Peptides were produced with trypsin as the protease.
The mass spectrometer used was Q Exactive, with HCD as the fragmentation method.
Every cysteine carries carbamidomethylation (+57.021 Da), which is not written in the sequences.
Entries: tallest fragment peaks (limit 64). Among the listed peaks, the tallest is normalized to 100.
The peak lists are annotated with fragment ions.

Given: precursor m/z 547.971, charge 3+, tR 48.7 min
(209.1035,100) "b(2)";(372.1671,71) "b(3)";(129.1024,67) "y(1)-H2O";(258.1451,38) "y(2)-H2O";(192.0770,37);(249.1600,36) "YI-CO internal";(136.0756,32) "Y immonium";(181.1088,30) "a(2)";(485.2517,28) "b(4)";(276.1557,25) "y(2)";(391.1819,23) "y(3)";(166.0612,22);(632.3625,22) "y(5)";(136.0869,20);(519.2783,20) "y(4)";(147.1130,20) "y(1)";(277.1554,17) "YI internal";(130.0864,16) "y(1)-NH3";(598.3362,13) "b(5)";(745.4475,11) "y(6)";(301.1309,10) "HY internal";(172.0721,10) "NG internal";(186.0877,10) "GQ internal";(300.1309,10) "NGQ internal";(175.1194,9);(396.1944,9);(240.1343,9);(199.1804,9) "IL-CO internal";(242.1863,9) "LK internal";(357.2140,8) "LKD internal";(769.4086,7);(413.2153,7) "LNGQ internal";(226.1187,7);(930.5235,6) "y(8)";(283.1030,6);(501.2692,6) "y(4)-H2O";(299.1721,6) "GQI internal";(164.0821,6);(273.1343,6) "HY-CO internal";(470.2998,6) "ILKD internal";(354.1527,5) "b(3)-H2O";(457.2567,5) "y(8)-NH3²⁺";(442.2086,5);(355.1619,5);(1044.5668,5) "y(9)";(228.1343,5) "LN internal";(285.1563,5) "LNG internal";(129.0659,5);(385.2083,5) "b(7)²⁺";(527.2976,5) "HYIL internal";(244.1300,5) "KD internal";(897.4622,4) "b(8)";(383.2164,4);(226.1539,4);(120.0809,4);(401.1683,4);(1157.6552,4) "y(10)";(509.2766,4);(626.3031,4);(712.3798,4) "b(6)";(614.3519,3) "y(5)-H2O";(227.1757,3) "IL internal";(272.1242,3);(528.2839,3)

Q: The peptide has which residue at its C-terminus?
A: Lysine (K).

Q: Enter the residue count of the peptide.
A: Residue count: 14.

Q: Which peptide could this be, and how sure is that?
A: AHYILNGQILKDEK
Chance of being right: 99%
Other candidates: none found

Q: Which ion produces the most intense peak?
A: m/z 209.1035 represents b(2), namely the first 2 residues (AH), charge 1+.

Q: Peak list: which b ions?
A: b2, b3, b4, b5, b6, b7 and b8.

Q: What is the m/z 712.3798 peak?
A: Peak m/z 712.3798 -> b(6): the first 6 residues (AHYILN), charge 1+.